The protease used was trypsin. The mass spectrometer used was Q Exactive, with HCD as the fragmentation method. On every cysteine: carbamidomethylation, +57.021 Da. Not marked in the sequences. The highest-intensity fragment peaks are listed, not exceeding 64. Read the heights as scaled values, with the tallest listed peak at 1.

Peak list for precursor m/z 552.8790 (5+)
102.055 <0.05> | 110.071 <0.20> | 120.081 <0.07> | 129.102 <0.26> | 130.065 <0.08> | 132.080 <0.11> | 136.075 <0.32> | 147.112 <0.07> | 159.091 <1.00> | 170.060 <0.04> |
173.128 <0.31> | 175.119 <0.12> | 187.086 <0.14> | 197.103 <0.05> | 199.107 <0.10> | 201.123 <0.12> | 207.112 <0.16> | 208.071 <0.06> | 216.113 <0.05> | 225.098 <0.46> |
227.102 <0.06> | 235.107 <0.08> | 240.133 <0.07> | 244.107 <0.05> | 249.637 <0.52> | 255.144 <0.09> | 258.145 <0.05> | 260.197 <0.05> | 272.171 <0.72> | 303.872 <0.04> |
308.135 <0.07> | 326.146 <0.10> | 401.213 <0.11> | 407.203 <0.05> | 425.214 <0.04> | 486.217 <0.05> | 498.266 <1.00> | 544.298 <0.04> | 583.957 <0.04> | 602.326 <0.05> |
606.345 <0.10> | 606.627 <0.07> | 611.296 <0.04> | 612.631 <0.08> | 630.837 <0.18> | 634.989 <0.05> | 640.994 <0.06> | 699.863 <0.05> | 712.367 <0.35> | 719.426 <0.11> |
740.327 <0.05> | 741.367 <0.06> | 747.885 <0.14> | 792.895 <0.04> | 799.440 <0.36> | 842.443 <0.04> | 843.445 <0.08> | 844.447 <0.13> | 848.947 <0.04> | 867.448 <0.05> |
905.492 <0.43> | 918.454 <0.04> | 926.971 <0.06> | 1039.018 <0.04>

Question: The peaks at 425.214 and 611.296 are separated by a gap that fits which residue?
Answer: Observed 186.082, residue mass 186.079, matched to tryptophan (W).

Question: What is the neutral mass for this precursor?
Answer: Take the m/z, subtract 1.00728, multiply what remains by 5, and you get 2759.359 Da.

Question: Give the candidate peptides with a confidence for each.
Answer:
- SHTVWEKENVKLHCSIAGWPEPR [confident]

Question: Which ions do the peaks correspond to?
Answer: {"imm. E": 102.055, "imm. H": 110.071, "imm. W": 159.091, "internal-TV-CO": 173.128, "y1+": 175.119, "a2+": 197.103, "internal-PE-CO": 199.107, "internal-TV": 201.123, "internal-GW-CO": 216.113, "b2+": 225.098, "internal-PE": 227.102, "internal-EK-H2O": 240.133, "internal-GW": 244.107, "y4++": 249.637, "y2-NH3+": 255.144, "internal-EK": 258.145, "y2+": 272.171, "b3-H2O+": 308.135, "b3+": 326.146, "y3+": 401.213, "b4-H2O+": 407.203, "b4+": 425.214, "y4+": 498.266, "b5+": 611.296, "b15+++": 612.631, "b6+": 740.327, "y6+": 741.367, "b15++": 918.454, "b18++": 1039.018}